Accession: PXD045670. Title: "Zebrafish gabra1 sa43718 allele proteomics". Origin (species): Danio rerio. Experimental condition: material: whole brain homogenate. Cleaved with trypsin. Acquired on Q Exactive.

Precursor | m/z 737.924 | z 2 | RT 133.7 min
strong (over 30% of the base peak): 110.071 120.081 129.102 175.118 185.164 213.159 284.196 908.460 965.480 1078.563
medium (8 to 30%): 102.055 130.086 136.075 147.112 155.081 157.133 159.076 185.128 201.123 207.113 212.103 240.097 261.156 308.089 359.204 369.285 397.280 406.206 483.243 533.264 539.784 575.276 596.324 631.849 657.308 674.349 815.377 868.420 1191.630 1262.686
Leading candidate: LVALIGPHVSEPSR
Confidence: high, 99%
Order not fixed by the main ion series: L1-V2, S10-E11, P12-S13
Identified fragments: [(965.480, "y9"), (284.196, "b3"), (185.164, "a2"), (1078.563, "y10"), (908.460, "y8"), (110.071, "imm H"), (213.159, "b2"), (175.118, "y1"), (157.133, "int. AL-CO"), (359.204, "y3"), (483.243, "y9++"), (397.280, "b4"), (185.128, "int. AL"), (631.849, "y12++"), (369.285, "a4"), (575.276, "y5"), (539.784, "y10++"), (674.349, "y6"), (596.324, "y11++"), (1262.686, "y12"), (102.055, "imm E"), (406.206, "y7++"), (155.081, "int. GP")]